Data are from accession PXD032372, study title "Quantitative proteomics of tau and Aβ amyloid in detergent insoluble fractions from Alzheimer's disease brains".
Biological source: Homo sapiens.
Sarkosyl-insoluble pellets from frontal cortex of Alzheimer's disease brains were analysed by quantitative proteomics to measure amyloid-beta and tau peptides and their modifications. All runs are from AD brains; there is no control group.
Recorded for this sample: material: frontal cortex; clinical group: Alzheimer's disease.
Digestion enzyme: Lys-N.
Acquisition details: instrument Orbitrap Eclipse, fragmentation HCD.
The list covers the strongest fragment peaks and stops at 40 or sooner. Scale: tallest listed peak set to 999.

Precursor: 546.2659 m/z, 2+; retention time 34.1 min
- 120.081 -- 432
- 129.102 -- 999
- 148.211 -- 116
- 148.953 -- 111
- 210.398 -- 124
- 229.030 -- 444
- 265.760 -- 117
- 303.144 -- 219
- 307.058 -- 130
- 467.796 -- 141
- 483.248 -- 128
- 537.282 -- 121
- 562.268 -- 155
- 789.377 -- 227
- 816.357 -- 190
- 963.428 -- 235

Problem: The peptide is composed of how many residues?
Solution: Peptide length = 9 residues.

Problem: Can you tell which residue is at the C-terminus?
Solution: Phenylalanine, symbol F.

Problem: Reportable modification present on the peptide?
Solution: No reportable modification.

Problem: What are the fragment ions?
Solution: 303.144 -> y2+ +HF, 816.357 -> y7+, 963.428 -> y8+ +F, 562.268 -> b5+, 789.377 -> b7+ +VQ, 120.081 -> imm F

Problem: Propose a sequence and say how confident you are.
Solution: KFGNDVQHF
P(correct): 99%
Also possible: none in contention

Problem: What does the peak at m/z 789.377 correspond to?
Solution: That peak, m/z 789.377, is b7+: the first 7 residues (KFGNDVQ), charge 1+.

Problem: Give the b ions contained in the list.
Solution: b5 and b7.

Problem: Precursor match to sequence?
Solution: The m/z should be 546.2671 in theory, so the error is -2.1 ppm.